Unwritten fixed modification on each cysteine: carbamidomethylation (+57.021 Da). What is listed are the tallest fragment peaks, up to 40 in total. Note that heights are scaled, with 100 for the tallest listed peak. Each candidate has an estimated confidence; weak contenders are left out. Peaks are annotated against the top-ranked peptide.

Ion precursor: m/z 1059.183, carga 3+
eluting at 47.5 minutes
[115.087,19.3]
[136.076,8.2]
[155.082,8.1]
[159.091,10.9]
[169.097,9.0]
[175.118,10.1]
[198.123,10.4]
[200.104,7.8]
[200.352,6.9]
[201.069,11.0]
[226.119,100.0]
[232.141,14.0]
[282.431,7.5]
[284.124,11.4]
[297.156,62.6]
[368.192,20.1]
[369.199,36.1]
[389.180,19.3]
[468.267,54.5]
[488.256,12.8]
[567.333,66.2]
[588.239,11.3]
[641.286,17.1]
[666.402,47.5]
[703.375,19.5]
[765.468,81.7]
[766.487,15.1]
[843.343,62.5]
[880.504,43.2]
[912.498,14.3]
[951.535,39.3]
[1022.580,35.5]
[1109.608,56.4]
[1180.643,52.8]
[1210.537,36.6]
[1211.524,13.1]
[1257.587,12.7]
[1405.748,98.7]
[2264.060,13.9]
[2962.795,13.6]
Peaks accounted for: y1 175.118 | y2 232.141 | y3 369.199 | y4 468.267 | y5 567.333 | y6 666.402 | y7 765.468 | y8 880.504 | y9 951.535 | y10 1022.580 | y11 1109.608 | y12 1180.643 | y14 1405.748 | y14^2 703.375 | b2 155.082 | b3 226.119 | a3 198.123 | int. PA 169.097 | int. QA 200.104 | int. PAD 284.124 | int. PQA 297.156 | int. PQAA 368.192 | imm. W 159.091
Best candidate: GPADSGWM[+15.9949]PQAAPCLSGAPQASAADVVVVHGR - fairly high, 90%
Modified residues: oxidation on M8; Calculated mass: 3174.4975 Da; Species: Homo sapiens; Order not fixed by the main ion series: G1-P2, D4-A18, P19-Q20

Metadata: Sample species: Homo sapiens. Cleavage enzyme: trypsin. Fragmentation used: HCD.